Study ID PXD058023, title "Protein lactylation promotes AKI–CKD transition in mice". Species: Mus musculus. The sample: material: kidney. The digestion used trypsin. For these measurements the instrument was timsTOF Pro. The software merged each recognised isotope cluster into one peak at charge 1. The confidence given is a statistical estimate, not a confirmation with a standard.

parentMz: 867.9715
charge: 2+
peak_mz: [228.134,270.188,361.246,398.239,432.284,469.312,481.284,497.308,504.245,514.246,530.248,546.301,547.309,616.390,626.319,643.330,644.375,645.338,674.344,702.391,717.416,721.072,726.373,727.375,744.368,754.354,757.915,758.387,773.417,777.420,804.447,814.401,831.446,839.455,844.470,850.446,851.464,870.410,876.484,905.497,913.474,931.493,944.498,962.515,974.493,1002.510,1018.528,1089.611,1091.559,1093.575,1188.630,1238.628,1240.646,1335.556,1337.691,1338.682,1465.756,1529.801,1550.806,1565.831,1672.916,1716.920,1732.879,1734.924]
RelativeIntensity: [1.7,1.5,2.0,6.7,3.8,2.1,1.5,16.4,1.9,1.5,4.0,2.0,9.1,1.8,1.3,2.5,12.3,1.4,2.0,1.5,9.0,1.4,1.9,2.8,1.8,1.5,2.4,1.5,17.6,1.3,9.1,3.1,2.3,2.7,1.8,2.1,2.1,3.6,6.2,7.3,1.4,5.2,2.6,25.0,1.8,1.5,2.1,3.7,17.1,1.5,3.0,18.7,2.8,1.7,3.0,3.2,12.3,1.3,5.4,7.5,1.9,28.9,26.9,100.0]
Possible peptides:
1. AVVQVFEGTSGIDAK[hydroxyisobutyryl]K, probability 0.85
2. something else, probability 0.15
Precursor mass error: +4.9 ppm; Explained intensity: 66%; Bonds covered: 11 of 15; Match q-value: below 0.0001; Protein: V-type proton ATPase subunit B, brain isoform (Atp6v1b2, P62814); Location: 94-109; Protein's organism: Mus musculus; Order not fixed by the main ion series: A1-V3, G11-I12, K15-K16
Interpreted peaks:
y2+ 361.246
y3+ 432.284
y4+ 547.309
y6+ 717.416
y7+ 804.447
y8+ 905.497
y9+ 962.515
y10+ 1091.559
y11+ 1238.628
y12+ 1337.691
y13+ 1465.756
b4+ 398.239
b5+ 497.308
b6+ 644.375
b7+ 773.417
b9+ 931.493
b10+ 1018.528
b12+ 1188.630
y9-H2O+ 944.498
b9-H2O+ 913.474
a5+ 469.312
parent+ 1734.924
internal VQ 228.134
internal QVFE 504.245